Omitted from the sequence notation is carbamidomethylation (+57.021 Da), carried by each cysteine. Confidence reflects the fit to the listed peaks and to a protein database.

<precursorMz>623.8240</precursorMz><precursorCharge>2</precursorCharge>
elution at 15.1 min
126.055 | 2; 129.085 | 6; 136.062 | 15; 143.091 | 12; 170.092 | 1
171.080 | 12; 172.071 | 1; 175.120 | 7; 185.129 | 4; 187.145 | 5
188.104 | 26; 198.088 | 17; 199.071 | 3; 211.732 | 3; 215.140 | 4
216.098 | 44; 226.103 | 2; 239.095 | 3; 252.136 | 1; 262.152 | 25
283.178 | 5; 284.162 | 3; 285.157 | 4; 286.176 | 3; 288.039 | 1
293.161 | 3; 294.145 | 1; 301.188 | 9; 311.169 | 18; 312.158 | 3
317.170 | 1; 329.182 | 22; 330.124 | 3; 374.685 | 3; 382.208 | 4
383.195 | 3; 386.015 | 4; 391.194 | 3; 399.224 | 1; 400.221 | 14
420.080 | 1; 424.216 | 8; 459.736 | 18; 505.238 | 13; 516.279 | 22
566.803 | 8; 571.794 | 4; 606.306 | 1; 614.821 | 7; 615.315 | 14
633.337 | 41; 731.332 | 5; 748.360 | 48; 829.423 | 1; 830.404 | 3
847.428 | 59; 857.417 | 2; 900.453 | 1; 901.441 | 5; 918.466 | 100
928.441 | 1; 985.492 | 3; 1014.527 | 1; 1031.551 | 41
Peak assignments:
y1 +R: 175.120
y2 +S: 262.152
y3 +E: 391.194
y4 +N: 505.238
y5 +K: 633.337
y5²⁺: 317.170
y6 +D: 748.360
y6²⁺: 374.685
y7 +V: 847.428
y7²⁺: 424.216
y8 +A: 918.466
y8²⁺: 459.736
y9 +L: 1031.551
y9²⁺: 516.279
y10²⁺ +T: 566.803
b2 +NT: 216.098
b3 +L: 329.182
b4 +A: 400.221
b9: 985.492
y6-NH3: 731.332
y7-H2O: 829.423
y7-NH3: 830.404
y8-H2O: 900.453
y8-NH3: 901.441
y9-NH3: 1014.527
b2-H2O: 198.088
b2-NH3: 199.071
b3-H2O: 311.169
b3-NH3: 312.158
b4-H2O: 382.208
b4-NH3: 383.195
a2: 188.104
a3: 301.188
p-H2O²⁺: 614.821
p-NH3²⁺: 615.315
int. LA: 185.129
int. TL-CO: 187.145
int. TL: 215.140
int. TLA: 286.176
int. LAVD: 399.224
Interpretation: NTLAVDKNESR
Confidence: secure, 99%
Modifications: none; Mass error: +1.7 ppm; Intensity explained: 87%; Bonds covered: 10 of 10; From protein: DNA-directed RNA polymerase subunit beta (rpoB, Q57CP8); Organism: Brucella abortus; Neutral mass: 1245.633 Da; Order not fixed by the main ion series: none

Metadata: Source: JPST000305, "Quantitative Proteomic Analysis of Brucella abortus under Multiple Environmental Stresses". The specimen is from Brucella abortus. Sample details: strain: 104-M; material: cells. Digestion enzyme: trypsin. Acquisition instrument: Q Exactive.